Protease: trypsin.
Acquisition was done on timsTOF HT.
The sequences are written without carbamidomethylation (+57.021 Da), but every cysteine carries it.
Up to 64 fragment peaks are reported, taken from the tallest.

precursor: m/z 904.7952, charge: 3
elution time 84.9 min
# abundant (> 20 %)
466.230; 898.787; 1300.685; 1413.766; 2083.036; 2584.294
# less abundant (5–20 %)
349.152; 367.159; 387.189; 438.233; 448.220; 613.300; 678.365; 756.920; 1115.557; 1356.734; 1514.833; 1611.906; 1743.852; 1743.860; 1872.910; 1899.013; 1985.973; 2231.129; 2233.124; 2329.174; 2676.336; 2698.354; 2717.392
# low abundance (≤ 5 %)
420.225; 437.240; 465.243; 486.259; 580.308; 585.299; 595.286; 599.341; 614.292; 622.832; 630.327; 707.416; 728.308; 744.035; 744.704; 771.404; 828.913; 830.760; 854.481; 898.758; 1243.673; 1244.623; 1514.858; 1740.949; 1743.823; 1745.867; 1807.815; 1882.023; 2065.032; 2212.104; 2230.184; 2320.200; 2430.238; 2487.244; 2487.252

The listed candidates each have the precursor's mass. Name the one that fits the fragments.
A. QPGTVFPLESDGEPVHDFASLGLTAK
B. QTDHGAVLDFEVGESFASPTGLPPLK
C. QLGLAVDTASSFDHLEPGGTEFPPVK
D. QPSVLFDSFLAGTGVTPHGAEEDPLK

A = QPGTVFPLESDGEPVHDFASLGLTAK.

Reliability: 99%
Annotated peaks:
b4-17	367.159
b5-18	465.243
b5-17	466.230
y11^2	580.308
b6-17	613.300
b6	630.327
y13^2	678.365
y15^2	771.404
y16^2	828.913
precursor-18^3	898.787
y21^2	1115.557
y17	1743.852
y18	1872.910
y19	1985.973
y20-18	2065.032
y20	2083.036
y21-18	2212.104
y22	2329.174
y23	2430.238
y24	2487.244
y25	2584.294